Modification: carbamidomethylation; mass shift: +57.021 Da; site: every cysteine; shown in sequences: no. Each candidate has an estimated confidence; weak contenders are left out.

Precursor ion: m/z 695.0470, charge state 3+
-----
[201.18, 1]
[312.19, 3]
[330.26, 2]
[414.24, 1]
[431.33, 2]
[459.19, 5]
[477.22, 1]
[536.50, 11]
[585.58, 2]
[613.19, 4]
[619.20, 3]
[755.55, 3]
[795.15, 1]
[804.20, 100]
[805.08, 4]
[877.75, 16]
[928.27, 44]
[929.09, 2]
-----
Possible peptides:
1) DITFPPGSVEATQPVLKQR (confidence 90%)
Mass error: +3.9 ppm; Source protein: AT-rich interactive domain-containing protein 1A (Arid1a, A2BH40)
Labelled peaks: 312.19 (b3-H2O), 330.26 (b3), 431.33 (y3), 459.19 (b4-H2O), 536.50 (y15(3+)), 613.19 (y17-H2O(3+)), 619.20 (y17(3+)), 755.55 (y14(2+)), 804.20 (y15(2+)), 877.75 (y16(2+)), 928.27 (y17(2+))

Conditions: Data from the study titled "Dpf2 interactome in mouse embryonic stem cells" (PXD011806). Sample: Mus musculus. Sample conditions: strain: E14; material: embryonic stem cells; extract: formaldehyde cross-linked FLAG affinity purification eluate, all gel bands. Protease for the digest: trypsin. MS/MS on LTQ Orbitrap Velos, fragmentation by CID. The fragment scans are low resolution (about ±0.5 m/z).